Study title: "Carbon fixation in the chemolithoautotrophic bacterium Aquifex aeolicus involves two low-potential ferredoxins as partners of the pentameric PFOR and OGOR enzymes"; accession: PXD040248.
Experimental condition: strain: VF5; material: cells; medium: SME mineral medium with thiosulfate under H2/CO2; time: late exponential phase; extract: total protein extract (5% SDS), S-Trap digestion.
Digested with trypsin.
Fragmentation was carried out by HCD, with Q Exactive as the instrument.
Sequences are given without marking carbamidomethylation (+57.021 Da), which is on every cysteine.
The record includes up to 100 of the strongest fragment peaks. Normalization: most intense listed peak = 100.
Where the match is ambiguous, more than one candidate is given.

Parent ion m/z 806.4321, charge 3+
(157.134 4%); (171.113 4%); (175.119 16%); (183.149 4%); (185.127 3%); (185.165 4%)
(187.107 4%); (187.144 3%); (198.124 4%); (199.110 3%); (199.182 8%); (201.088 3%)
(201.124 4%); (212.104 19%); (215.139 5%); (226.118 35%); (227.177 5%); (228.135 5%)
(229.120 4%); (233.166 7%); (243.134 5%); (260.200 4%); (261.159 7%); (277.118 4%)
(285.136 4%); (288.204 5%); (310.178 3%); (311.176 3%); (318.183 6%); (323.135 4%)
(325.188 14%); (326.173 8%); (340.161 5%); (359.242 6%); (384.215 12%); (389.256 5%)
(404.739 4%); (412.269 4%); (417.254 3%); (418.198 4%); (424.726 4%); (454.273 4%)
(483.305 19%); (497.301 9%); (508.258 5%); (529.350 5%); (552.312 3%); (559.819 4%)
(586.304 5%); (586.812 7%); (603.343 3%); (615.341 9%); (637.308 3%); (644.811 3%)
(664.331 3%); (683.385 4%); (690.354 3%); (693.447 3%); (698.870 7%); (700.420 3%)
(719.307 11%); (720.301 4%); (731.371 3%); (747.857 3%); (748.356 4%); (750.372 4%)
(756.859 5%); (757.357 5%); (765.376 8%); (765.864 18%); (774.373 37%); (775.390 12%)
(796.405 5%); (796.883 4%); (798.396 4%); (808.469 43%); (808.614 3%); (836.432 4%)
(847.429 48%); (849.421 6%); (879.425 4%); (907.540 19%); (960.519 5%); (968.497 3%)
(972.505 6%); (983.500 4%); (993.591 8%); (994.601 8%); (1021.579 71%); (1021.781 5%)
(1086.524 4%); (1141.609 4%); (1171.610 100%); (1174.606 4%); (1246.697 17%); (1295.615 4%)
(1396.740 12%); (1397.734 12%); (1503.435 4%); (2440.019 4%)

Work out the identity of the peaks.
| m/z | ion |
|---|---|
| 171.113 | internal-VA |
| 175.119 | y1 |
| 198.124 | b4-NH3^2+ |
| 201.124 | internal-LD-CO |
| 212.104 | internal-NP |
| 215.139 | internal-LE-CO |
| 226.118 | internal-PQ |
| 228.135 | internal-NI |
| 229.120 | internal-LD |
| 243.134 | internal-LE |
| 277.118 | internal-EF |
| 325.188 | internal-PNI |
| 326.173 | internal-PLD |
| 340.161 | internal-NPQ |
| 404.739 | b8^2+ |
| 412.269 | b4 |
| 454.273 | b9^2+ |
| 483.305 | b5 |
| 508.258 | y4 |
| 559.819 | b11^2+ |
| 586.304 | y10^2+ |
| 615.341 | b12-NH3^2+ |
| 690.354 | y12-NH3^2+ |
| 693.447 | b7 |
| 698.870 | y12^2+ |
| 750.372 | y6 |
| 796.405 | y14-H2O^2+ |
| 808.469 | b8 |
| 847.429 | y7 |
| 907.540 | b9 |
| 960.519 | y8 |
| 993.591 | a10 |
| 994.601 | a10 iso1 |
| 1021.579 | b10 |
| 1171.610 | y10 |
| 1246.697 | b12 |
| 1396.740 | y12 |
| 1397.734 | y12 iso1 |

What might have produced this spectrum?
RGVVAPLDVNPQPNIPLEEFGR (high, 99%)